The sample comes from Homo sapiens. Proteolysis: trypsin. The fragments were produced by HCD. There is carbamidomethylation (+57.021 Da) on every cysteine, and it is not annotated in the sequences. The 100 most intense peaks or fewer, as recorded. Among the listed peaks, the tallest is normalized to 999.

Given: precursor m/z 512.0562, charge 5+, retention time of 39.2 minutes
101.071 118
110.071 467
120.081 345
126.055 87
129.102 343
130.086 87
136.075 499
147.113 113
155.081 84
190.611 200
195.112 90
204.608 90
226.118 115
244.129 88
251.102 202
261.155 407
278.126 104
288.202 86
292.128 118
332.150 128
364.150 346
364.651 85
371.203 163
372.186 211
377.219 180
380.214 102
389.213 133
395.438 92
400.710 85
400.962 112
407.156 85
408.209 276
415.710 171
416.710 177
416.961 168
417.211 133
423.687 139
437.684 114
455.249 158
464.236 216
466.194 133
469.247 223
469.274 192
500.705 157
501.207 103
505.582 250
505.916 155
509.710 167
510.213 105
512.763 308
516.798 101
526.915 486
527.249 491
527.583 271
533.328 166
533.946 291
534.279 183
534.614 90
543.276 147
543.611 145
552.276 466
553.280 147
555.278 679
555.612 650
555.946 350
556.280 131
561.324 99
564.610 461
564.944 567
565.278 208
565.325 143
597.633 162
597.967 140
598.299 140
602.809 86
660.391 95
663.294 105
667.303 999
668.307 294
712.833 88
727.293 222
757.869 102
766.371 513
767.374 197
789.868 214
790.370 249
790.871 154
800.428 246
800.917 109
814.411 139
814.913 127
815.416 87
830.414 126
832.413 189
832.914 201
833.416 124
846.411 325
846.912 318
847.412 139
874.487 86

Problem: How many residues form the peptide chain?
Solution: Length: 23 residues.

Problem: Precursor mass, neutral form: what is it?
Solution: A neutral mass of 2555.245 Da follows from (m/z − 1.00728) × 5.

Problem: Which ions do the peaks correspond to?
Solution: 101.07 [Imm-Q], 110.07 [Imm-H], 120.08 [Imm-F], 129.10 [y1-18], 130.09 [y1-17], 136.08 [Imm-Y], 147.11 [y1], 155.08 [PG internal], 195.11 [y3(2+)], 204.61 [b4(2+)], 244.13 [y2-17], 261.16 [y2], 278.13 [b5(2+)], 292.13 [b8(3+)], 364.15 [b7(2+)], 364.65 [b7(2+) iso1], 371.20 [y3-18], 372.19 [y3-17], 380.21 [a4], 389.21 [y3], 407.16 [DYQ internal], 408.21 [b4], 437.68 [b8(2+)], 466.19 [b9(2+)], 500.71 [b10-18(2+)], 501.21 [b10-18(2+) iso1], 509.71 [b10(2+)], 510.21 [b10(2+) iso1], 526.92 [b15(3+)], 527.25 [b15(3+) iso1], 527.58 [b15(3+) iso2], 552.28 [y4], 553.28 [y4 iso1], 564.61 [b16(3+)], 564.94 [b16(3+) iso1], 565.28 [b16(3+) iso2], 597.63 [b17(3+)], 597.97 [b17(3+) iso1], 598.30 [b17(3+) iso2], 663.29 [b7-64], 667.30 [y5], 668.31 [y5 iso1], 712.83 [b13(2+)], 727.29 [b7], 766.37 [y6], 767.37 [y6 iso1], 789.87 [b15(2+)], 790.37 [b15(2+) iso1], 790.87 [b15(2+) iso2], 846.41 [b16(2+)], 846.91 [b16(2+) iso1], 847.41 [b16(2+) iso2]

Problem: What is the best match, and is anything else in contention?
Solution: GRGHM[+15.9949]GDFGSIHRPGIVVDYQNK
Match probability: 0.99

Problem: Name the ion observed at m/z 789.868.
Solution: The annotation at m/z 789.868 is b15(2+), which stands for the first 15 residues (GRGHMGDFGSIHRPG), charge 2+.

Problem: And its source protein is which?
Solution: DBIRD complex subunit ZNF326 (ZNF326, Q5BKZ1), residues 203 to 225.